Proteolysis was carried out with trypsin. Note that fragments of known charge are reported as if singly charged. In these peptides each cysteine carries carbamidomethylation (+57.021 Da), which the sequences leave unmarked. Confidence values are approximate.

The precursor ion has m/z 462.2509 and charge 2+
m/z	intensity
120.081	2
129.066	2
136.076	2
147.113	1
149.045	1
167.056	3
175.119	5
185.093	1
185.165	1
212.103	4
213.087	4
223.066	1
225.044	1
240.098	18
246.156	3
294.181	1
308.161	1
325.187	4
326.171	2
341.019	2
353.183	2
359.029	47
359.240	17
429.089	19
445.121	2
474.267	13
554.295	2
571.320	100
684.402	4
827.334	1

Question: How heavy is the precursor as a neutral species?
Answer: Neutral mass = 2 × (m/z − 1.00728) = 922.487 Da.

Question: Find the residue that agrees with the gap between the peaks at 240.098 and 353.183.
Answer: Observed 113.085, residue mass 113.084, matched to leucine or isoleucine (L/I).

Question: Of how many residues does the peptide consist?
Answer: Its length is 8 residues.

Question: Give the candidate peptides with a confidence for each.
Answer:
  [Gln->pyro-Glu]-QQIPDLAR (confidence 99%)

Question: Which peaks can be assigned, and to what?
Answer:
m/z 175.119: y1 +R
m/z 246.156: y2 +A
m/z 359.240: y3 +L
m/z 474.267: y4 +D
m/z 571.320: y5 +P
m/z 684.402: y6 +I
m/z 240.098: b2 +[Gln->pyro-Glu]-QQ
m/z 353.183: b3 +I
m/z 554.295: y5-NH3
m/z 212.103: a2
m/z 325.187: a3
m/z 185.093: internal PD-CO
m/z 213.087: internal PD
m/z 326.171: internal IPD

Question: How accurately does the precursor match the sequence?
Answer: The calculated m/z comes out at 462.2509, for an error of 0.0 ppm.

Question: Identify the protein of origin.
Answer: Prefoldin subunit 3 (LOC118276432, A0A2H1VZL9, Spodoptera frugiperda), residues 67 to 74 (shared; other genes: 1).